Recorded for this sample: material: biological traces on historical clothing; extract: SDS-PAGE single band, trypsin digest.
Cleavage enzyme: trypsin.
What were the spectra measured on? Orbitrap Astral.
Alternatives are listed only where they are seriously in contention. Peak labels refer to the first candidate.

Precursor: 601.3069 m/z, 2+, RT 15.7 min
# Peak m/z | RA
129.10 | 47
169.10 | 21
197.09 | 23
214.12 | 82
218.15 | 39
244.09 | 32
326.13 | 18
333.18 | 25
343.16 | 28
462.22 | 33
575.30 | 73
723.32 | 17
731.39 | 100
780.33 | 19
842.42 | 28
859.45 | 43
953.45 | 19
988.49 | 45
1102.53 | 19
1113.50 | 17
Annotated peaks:
218.15 y2
333.18 y3
462.22 y4
575.30 y5
731.39 y7
859.45 y8
988.49 y9
1102.53 y10
214.12 b2
343.16 b3
129.10 y1-H2O
842.42 y8-NH3
197.09 b2-NH3
326.13 b3-NH3
244.09 internal NE
Call: VNEQGVIEDAK (99%)
Calculated mass: 1200.5986 Da | Mass error: +0.5 ppm | Backbone bonds with an ion: 8 of 10 | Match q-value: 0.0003 | Observed mass: 1200.599 Da